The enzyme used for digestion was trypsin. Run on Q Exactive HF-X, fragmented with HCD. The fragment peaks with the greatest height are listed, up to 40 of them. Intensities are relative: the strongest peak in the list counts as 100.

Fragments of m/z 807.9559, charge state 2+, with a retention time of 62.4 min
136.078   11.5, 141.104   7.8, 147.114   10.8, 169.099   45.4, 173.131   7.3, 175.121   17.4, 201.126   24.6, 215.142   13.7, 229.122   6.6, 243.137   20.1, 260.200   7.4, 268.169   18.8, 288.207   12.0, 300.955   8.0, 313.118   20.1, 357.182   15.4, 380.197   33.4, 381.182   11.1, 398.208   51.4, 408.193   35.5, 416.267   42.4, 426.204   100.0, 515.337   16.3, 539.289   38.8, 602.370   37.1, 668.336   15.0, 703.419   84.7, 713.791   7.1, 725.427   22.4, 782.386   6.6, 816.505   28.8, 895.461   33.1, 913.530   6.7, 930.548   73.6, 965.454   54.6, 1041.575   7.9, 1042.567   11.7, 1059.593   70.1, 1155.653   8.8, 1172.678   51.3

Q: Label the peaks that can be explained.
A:
mz,ion
175.121,y1
288.207,y2
416.267,y3
515.337,y4
602.370,y5
703.419,y6
816.505,y7
930.548,y8
1059.593,y9
1172.678,y10
913.530,y8-17
1041.575,y9-18
1042.567,y9-17
1155.653,y10-17
313.118,b3-17
426.204,b4-17
539.289,b5-17
668.336,b6-17
895.461,b8-17
173.131,int(SI-28)
201.126,int(SI)
215.142,int(IT)
243.137,int(LE)
357.182,int(LEN)

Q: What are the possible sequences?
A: QNSILENITSVQLR - 99%

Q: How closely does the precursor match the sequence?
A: Since the calculated m/z is 807.9441, the error works out to +14.6 ppm.

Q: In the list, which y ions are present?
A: y1, y2, y3, y4, y5, y6, y7, y8, y9 and y10.